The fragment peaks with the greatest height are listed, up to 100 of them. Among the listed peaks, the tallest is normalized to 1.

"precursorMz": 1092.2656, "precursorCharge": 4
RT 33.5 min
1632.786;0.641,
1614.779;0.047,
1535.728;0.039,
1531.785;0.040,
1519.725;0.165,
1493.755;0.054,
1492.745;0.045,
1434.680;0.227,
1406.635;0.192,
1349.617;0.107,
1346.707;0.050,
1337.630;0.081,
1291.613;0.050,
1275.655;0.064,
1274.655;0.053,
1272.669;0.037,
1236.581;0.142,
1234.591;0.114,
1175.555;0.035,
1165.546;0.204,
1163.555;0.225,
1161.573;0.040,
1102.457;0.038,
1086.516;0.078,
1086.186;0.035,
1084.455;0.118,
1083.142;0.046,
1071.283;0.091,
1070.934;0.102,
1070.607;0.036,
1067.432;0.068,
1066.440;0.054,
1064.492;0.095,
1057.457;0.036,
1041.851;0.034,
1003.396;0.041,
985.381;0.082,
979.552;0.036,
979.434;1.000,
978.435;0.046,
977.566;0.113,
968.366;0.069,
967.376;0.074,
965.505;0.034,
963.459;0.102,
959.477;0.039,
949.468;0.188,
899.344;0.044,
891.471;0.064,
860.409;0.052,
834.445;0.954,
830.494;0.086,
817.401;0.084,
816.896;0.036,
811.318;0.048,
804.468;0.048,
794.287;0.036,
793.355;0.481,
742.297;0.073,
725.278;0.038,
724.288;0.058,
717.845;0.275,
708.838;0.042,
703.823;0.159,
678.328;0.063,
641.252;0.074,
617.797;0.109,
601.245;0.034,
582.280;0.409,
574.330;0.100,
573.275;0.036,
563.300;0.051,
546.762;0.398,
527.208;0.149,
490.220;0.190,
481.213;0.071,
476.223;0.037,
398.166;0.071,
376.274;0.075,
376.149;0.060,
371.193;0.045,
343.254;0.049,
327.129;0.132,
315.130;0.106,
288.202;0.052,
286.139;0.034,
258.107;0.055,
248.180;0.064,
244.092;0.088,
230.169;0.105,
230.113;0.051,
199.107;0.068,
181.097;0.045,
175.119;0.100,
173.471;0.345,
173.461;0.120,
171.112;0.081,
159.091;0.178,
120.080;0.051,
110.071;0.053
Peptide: [TMT6plex]-FADDDWLAAN[Deamidated]GLLPNDAENTSSSVPTPTATDDPYGGATIR 99%
Theoretical neutral mass: 4365.0400 Da | Mass error: -1.5 ppm | Backbone bonds with an ion: 21 of 39 | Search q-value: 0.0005 | Source protein: Cystathionine beta-synthase (CTHT_0022050, G0S402) | Measured neutral mass: 4365.033 Da
Peak identities:
m/z 979.43: b6
m/z 834.45: y8
m/z 793.36: b5
m/z 717.85: y14++
m/z 1434.68: y14
m/z 1163.56: b8
m/z 1165.55: y11
m/z 1406.64: b11
m/z 949.47: y9
m/z 159.09: imm W
m/z 1519.73: b12
m/z 527.21: PNDAE internal
m/z 1236.58: y12
m/z 327.13: PND internal
m/z 1234.59: b9
m/z 1349.62: b10
m/z 315.13: AEN internal
m/z 230.17: whole tag
m/z 175.12: y1
m/z 574.33: y6
m/z 1064.49: y10
m/z 244.09: EN internal
m/z 171.11: GL internal
m/z 1337.63: y13
m/z 641.25: PNDAEN internal
m/z 398.17: PNDA internal
m/z 199.11: PT internal
m/z 678.33: b4
m/z 376.15: DPY internal
m/z 258.11: AAN[Deamidated] internal
m/z 288.20: y2
m/z 120.08: imm F
m/z 563.30: b3
m/z 230.11: GAT internal
m/z 181.10: PT-H2O internal
m/z 371.19: LAAN[Deamidated] internal
m/z 708.84: y14-H2O++
m/z 1535.73: y15
m/z 816.90: y16++
m/z 601.25: PTATDD internal
m/z 286.14: N[Deamidated]GL internal

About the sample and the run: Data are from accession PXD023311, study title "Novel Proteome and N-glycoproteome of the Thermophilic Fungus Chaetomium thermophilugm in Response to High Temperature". The sample analysed here came from Thermochaetoides thermophila. Recorded for this sample: strain: CGMCC 3.17990; material: mycelium; medium: CCM medium; time: 3 days growth; temperature: 30, 50 and 55 °C mixed in one TMT set; fraction: 6. Protease used: trypsin. Instrument: Q Exactive Plus (fragmentation by HCD).